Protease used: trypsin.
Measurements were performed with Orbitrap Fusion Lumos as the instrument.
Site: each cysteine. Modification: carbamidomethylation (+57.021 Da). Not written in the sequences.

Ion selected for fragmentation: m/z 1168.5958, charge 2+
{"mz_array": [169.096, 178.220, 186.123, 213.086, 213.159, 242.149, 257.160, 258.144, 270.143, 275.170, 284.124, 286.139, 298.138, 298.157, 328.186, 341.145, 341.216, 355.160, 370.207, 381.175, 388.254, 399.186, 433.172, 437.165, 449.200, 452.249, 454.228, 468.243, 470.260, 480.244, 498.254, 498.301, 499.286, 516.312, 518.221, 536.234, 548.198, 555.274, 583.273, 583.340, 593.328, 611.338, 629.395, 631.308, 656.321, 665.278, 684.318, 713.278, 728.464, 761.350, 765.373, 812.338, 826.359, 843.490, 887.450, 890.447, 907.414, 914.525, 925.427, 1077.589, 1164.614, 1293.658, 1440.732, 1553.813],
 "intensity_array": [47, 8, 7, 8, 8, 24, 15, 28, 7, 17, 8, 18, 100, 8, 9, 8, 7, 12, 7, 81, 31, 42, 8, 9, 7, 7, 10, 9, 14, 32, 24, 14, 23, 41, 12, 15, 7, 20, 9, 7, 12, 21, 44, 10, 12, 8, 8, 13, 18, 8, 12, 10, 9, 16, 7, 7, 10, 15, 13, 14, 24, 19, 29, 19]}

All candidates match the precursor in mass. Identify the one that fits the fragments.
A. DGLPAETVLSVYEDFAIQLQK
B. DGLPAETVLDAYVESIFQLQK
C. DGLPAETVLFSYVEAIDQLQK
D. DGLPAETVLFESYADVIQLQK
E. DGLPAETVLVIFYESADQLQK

D
Matched b and y ions per candidate: 10 for A, 9 for B, 10 for C, 16 for D and 9 for E.

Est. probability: 99%
Matched peaks: 275.170 y2 | 388.254 y3 | 516.312 y4 | 629.395 y5 | 728.464 y6 | 843.490 y7 | 914.525 y8 | 1077.589 y9 | 1164.614 y10 | 1293.658 y11 | 1440.732 y12 | 1553.813 y13 | 286.139 b3 | 454.228 b5 | 583.273 b6 | 684.318 b7 | 257.160 y2-H2O | 498.301 y4-H2O | 499.286 y4-NH3 | 765.373 b8-H2O | 258.144 a3 | 555.274 a6 | 656.321 a7 | 298.138 int(PAE) | 328.186 int(DVI) | 341.216 int(VIQ) | 370.207 int(QLQ) | 399.186 int(PAET) | 437.165 int(SYAD) | 449.200 int(YADV) | 498.254 int(PAETV) | 611.338 int(PAETVL)